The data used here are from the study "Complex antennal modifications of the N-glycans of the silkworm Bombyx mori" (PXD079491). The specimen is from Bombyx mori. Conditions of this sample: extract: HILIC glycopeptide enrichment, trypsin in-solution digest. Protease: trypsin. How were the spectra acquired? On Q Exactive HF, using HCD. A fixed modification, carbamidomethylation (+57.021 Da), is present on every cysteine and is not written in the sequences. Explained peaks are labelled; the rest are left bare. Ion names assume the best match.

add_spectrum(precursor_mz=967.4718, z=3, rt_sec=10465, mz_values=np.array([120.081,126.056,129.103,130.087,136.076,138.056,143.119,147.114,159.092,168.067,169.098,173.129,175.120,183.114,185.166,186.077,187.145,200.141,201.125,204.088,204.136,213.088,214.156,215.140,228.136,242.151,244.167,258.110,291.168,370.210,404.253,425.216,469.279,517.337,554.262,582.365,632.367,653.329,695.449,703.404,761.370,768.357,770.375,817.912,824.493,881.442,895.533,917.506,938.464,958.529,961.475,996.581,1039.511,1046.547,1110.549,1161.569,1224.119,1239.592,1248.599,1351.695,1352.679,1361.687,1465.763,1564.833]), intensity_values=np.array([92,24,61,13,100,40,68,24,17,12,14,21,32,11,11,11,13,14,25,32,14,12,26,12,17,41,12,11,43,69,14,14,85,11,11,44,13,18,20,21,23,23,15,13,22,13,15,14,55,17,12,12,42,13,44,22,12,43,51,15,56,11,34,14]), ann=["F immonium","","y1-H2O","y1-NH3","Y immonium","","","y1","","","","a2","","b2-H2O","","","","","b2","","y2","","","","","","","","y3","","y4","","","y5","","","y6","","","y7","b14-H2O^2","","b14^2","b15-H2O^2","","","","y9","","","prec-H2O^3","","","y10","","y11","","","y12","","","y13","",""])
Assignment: VTYNGSEKPDVTFTISDEDVADLISGK (prob. 99%)
Chemical formula: C126H198N30O48
Calculated mass: 2899.3975 Da
Precursor mass error: -1.3 ppm
Share of listed intensity explained: 37%
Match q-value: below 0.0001
Protein match: Sterol carrier protein 2 (SCPx, Q2QAJ8)
Protein positions: 468-494
Taxon: Bombyx mori
Measured neutral mass: 2899.394 Da